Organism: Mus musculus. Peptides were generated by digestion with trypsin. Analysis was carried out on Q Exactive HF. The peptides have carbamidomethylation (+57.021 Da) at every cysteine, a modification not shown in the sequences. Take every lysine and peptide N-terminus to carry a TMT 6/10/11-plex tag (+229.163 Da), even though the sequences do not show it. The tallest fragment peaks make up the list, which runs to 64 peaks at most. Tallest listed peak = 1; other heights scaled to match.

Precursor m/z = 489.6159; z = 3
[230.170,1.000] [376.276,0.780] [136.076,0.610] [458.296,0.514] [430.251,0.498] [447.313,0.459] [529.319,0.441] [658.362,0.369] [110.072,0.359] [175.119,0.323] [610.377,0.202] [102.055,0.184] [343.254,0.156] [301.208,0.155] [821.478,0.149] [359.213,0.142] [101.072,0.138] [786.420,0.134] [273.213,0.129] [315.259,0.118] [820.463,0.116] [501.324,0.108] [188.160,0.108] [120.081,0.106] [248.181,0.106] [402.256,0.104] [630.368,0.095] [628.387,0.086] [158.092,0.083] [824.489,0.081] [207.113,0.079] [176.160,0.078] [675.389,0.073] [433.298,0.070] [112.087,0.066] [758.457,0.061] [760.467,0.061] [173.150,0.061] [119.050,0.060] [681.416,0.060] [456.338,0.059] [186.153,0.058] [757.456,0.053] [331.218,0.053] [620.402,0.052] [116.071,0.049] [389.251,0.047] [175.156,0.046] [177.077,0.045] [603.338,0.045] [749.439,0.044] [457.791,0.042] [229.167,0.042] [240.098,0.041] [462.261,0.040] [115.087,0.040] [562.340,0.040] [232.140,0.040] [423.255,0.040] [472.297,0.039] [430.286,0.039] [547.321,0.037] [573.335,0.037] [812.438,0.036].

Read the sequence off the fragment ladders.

Taking the precursor at m/z 489.6159 with its charge of 3+, we get a neutral mass of 1465.826 Da.

From the C-terminus, the y series, with water plus one proton (19.018) as its origin:
y1 376.276: +357.258 = K(+229.16)
y2 447.313: +71.037 = A
y3 610.377: +163.064 = Y
y4 681.416: +71.039 = A
Delta (MH+ - last y): 785.42 = an open gap

b ladder, starting at 1.007 for a proton, read from the N-terminus:
b1 301.208: +300.201 = A with the terminal +229.16
b2 430.251: +129.043 = E
b3 529.319: +99.068 = V
b4 658.362: +129.043 = E
b5 786.420: +128.058 = Q

Answer: the peptide is AEVEQAYAK, with calculated mass 1465.818 Da.

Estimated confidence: 0.99
Interpreted peaks: Q immonium 101.072, E immonium 102.055, Y immonium 136.076, whole tag 230.170, a1 273.213, b1 301.208, y1 376.276, a2 402.256, b2 430.251, y2-NH3 430.286, y2 447.313, a3 501.324, b3 529.319, y3 610.377, a4 630.368, b4 658.362, y4 681.416, b5 786.420